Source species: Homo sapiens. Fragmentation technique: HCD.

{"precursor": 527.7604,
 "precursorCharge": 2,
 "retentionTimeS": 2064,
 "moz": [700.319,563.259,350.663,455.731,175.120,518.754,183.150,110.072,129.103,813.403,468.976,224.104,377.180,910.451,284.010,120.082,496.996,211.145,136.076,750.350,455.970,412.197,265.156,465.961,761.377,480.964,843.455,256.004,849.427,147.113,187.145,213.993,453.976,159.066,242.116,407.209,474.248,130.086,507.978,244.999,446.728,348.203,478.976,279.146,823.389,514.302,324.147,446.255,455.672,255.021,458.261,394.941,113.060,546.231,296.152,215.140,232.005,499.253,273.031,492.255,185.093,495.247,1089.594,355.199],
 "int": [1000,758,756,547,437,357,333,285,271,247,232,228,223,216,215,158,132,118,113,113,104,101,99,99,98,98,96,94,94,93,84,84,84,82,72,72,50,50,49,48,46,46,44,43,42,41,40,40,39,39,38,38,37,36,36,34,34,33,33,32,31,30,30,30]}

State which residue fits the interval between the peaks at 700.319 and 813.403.
Between the peaks lies a gap of 113.084, matching leucine or isoleucine (L/I), for which the residue mass is 113.084.

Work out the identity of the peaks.
| m/z | ion |
|---|---|
| 175.120 | y1 |
| 377.180 | y3 |
| 563.259 | y4 |
| 700.319 | y5 |
| 350.663 | y5^2 |
| 813.403 | y6 |
| 407.209 | y6^2 |
| 910.451 | y7 |
| 455.731 | y7^2 |
| 499.253 | y8^2 |
| 242.116 | b3 |
| 355.199 | b4 |
| 492.255 | b5 |
| 546.231 | y4-NH3 |
| 446.728 | y7-H2O^2 |
| 224.104 | b3-H2O |
| 474.248 | b5-H2O |
| 518.754 | precursor-H2O^2 |
| 183.150 | PI-CO internal |
| 185.093 | SP internal |
| 211.145 | PI internal |
| 296.152 | HW-CO internal |
| 324.147 | HW internal |
| 348.203 | PIH internal |
| 110.072 | imm H |

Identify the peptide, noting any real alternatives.
GSPIHWSDR
Conf.: very strong, 99%
Not ruled out: n/a

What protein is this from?
Immunoglobulin-like domain-containing receptor 1 (ILDR1, Q86SU0), residues 410 to 418.

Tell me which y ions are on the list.
y1, y3, y4, y5, y6, y7 and y8.